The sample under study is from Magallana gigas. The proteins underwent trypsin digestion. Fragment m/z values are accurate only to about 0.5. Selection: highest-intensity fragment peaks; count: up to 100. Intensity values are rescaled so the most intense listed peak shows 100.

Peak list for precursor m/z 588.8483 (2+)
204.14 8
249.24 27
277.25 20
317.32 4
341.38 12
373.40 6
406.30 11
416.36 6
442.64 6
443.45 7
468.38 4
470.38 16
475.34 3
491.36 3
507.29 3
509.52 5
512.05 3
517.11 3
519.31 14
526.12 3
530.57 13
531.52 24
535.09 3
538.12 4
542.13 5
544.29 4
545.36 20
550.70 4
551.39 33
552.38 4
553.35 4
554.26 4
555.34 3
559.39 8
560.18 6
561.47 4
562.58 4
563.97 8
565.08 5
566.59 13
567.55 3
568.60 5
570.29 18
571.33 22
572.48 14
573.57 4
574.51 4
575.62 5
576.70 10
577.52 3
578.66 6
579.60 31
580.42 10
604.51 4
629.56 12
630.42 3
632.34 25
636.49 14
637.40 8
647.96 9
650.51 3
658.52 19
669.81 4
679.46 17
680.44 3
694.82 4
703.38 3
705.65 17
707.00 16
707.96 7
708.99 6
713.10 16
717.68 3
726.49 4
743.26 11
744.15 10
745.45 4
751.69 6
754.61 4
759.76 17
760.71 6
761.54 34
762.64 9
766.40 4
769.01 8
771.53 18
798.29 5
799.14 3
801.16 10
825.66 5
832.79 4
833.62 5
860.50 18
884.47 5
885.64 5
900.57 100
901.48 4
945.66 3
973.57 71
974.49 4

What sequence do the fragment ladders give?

The precursor's neutral mass is 1175.682 Da, given m/z 588.8483 and charge 2+.

y series, C-terminal end first, starting from the mass of water plus a proton (19.018):
y2 204.14: +185.12 = perhaps A + N, or G + K/Q (order unknown)
y3 317.32: +113.18 = L/I
y4 416.36: +99.04 = V
y5 545.36: +129.00 = E
y6 658.52: +113.16 = L/I
y7 771.53: +113.01 = L/I
y8 900.57: +129.04 = E
From the final y ion to the full peptide (MH+): 276.12 = perhaps E + F, or E + M(+15.99), or L/I + Y (order unknown)

For the b series, read from the N-terminus and start from a proton (1.007):
b2 277.25: +276.24 = perhaps E + F, or E + M(+15.99), or L/I + Y (order unknown)
b3 406.30: +129.05 = E
b4 519.31: +113.01 = L/I
b5 632.34: +113.03 = L/I
b6 761.54: +129.20 = E
b7 860.50: +98.96 = V
b8 973.57: +113.07 = L/I
Beyond the last b ion, up to the whole peptide (MH+, less water): 185.11 = perhaps A + N, or G + K/Q (order unknown)

Combined: <gap 276.24>ELLEVL<gap 185.12>. These steps give only the mass of each gap. L stands for leucine or isoleucine, which have the same mass.

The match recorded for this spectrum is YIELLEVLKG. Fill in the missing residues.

276.24 = YI (calculated 276.147)
185.12 = KG (calculated 185.116)
The whole peptide comes to 1175.680 Da, against 1175.682 measured.

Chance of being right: 99%
Fragment matches:
* 204.14 = y2+
* 249.24 = a2+
* 277.25 = b2+
* 317.32 = y3+
* 406.30 = b3+
* 416.36 = y4+
* 491.36 = a4+
* 519.31 = b4+
* 545.36 = y5+
* 551.39 = b9++
* 579.60 = precursor-H2O++
* 632.34 = b5+
* 658.52 = y6+
* 761.54 = b6+
* 762.64 = b6+ isotope
* 771.53 = y7+
* 860.50 = b7+
* 900.57 = y8+
* 901.48 = y8+ isotope
* 973.57 = b8+
* 974.49 = b8+ isotope